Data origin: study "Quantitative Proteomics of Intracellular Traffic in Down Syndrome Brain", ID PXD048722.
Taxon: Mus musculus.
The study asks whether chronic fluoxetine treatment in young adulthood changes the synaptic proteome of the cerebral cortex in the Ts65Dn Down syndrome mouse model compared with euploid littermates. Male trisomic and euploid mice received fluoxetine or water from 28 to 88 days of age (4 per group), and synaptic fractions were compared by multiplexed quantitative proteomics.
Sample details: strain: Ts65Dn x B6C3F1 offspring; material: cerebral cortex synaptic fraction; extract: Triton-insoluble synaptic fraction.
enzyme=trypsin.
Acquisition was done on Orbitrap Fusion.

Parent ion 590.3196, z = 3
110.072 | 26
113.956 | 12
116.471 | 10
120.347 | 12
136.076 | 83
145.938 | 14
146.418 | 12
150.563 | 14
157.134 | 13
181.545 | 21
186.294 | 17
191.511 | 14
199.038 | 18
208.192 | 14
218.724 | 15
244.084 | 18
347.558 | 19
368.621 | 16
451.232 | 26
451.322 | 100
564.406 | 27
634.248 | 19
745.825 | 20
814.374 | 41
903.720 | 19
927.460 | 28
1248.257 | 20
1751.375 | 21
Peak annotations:
451.322,y1
136.076,immonium Y
814.374,b7
927.460,b8
564.406,y2
110.072,immonium H
451.232,b4
157.134,a2
Rank 1: ALEHFTDLYDIK(tmtpro) (confidence 90%)
Precursor mass error: +0.1 ppm | Explained intensity: 52% | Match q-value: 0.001 | Precursor neutral mass: 1767.937 Da | Residues whose order the peaks leave open: A1-H4, F5-D7, Y9-D10